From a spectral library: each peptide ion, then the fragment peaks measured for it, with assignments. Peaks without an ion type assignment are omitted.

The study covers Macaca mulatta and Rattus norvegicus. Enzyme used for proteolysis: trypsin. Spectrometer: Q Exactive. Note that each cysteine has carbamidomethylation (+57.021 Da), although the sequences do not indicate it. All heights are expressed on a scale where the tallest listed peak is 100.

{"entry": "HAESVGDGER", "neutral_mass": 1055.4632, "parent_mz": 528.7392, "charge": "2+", "peaks": [[84.045, 17, "Imm-E-H2O"], [102.055, 14, "Imm-E"], [110.071, 100, "Imm-H"], [112.087, 7, "Imm-R-NH3"], [129.102, 78, "internal VG-CO"], [157.096, 3, "internal VG"], [158.092, 3, "y1-NH3"], [173.091, 7, "internal AE-CO"], [175.119, 30, "y1"], [181.108, 27, "a2"], [201.085, 11, "internal AE"], [209.103, 53, "b2"], [286.151, 10, "y2-H2O"], [320.134, 19, "b3-H2O"], [338.145, 8, "b3"], [361.182, 38, "y3"], [519.733, 6, "precursor-H2O++"], [533.230, 9, "y5"], [632.296, 3, "y6"], [719.331, 26, "y7"], [830.362, 5, "y8-H2O"], [848.373, 39, "y8"], [919.408, 45, "y9"]]}
Estimated confidence: very strong

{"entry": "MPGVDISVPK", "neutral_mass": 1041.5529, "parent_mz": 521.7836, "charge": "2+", "peaks": [[84.081, 19, "Imm-K-NH3"], [86.097, 100, "Imm-L/I"], [104.053, 19, "Imm-M"], [129.102, 34, "y1-H2O"], [130.086, 3, "y1-NH3"], [147.112, 6, "y1"], [226.153, 5, "y2-H2O"], [244.164, 20, "y2"], [254.148, 3, "internal PGV"], [343.233, 3, "y3"], [369.177, 7, "internal PGVD"], [456.261, 14, "y9++"], [658.372, 3, "y6"], [814.462, 8, "y8"], [911.513, 4, "y9"]]}
Estimated confidence: very strong

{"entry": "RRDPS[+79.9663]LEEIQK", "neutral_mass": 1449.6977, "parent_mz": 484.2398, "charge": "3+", "peaks": [[101.071, 20, "Imm-Q"], [102.055, 18, "Imm-E"], [129.102, 100, "y1-H2O"], [130.086, 38, "y1-NH3"], [147.112, 33, "y1"], [157.108, 4, "b2++"], [214.621, 75, "b3++"], [257.160, 9, "y2-H2O"], [258.144, 17, "y2-NH3"], [297.658, 19, "b5-H3PO4++"], [354.200, 8, "b6-H3PO4++"], [418.722, 19, "b7-H3PO4++"], [428.234, 15, "b3"], [451.580, 38, "precursor-H3PO4+++"], [467.707, 9, "b7++"], [517.290, 8, "y4"], [532.230, 39, "b8++"], [539.785, 29, "b9-H3PO4++"], [588.771, 4, "b9++"], [603.815, 27, "b10-H3PO4++"], [759.421, 4, "y6"], [925.500, 13, "y8-H3PO4"]]}
Estimated confidence: very strong

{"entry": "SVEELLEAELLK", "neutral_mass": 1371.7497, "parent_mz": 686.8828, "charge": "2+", "peaks": [[102.055, 4, "Imm-E"], [129.102, 14, "y1-H2O"], [130.086, 3, "y1-NH3"], [147.113, 7, "y1"], [159.112, 100, "a2"], [187.107, 41, "b2"], [201.086, 5, "internal EA"], [231.096, 4, "internal EE-CO"], [241.080, 4, "internal EE-H2O"], [243.134, 7, "internal EL"], [259.091, 18, "internal EE"], [260.195, 6, "y2"], [314.168, 5, "internal LEA"], [316.149, 15, "b3"], [354.163, 7, "internal EEL-H2O"], [372.174, 5, "internal EEL"], [373.279, 11, "y3"], [417.199, 5, "a4"], [443.211, 13, "internal LEAE"], [445.191, 12, "b4"], [502.321, 6, "y4"], [573.359, 22, "y5"], [702.401, 32, "y6"], [815.484, 44, "y7"], [928.564, 27, "y8"], [1057.602, 15, "y9"], [1186.654, 22, "y10"]]}
Estimated confidence: very strong